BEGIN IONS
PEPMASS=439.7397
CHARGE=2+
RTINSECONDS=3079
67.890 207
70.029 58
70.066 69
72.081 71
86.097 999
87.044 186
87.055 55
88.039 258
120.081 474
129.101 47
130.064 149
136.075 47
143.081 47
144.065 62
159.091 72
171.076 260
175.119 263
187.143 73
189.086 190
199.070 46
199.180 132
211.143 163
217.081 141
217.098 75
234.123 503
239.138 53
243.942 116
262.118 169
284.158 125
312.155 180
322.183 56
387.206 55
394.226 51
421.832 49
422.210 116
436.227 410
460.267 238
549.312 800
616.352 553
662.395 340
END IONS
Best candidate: ESLNFLR
P(correct): 0.90
Runners-up: none
PTMs: none
Formula: C39H63N11O12
Calculated mass: 877.4658 Da
Precursor error: -1.0 ppm
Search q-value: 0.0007
Source protein: U3 small nucleolar RNA-associated protein 20 (UTP20, P35194)
Protein positions: 550-556
Species: Saccharomyces cerevisiae
Neutral mass: 877.465 Da
Stretches of unproven order: E1-S2, N4-L6
Matched peaks: 175.12 -> y(1) +R, 549.31 -> y(4) +NFL, 662.40 -> y(5) +L, 217.08 -> b(2) +ES, 199.07 -> b(2)-H2O, 312.16 -> b(3)-H2O, 189.09 -> a(2), 234.12 -> int NF-CO, 262.12 -> int NF, 86.10 -> L/I immonium, 87.06 -> N immonium, 120.08 -> F immonium

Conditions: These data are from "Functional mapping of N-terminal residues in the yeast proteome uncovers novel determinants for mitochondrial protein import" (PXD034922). Material from Saccharomyces cerevisiae was analysed. Conditions of this sample: strain: BY4741; material: cells; genotype: ARD1-protein A tagged; treatment: bait Ard1p (NatA); extract: IgG affinity purification of translating ribosomes (sel-TRAP). Protein cleavage by trypsin. The instrument in this experiment was Q Exactive; ions were fragmented by HCD.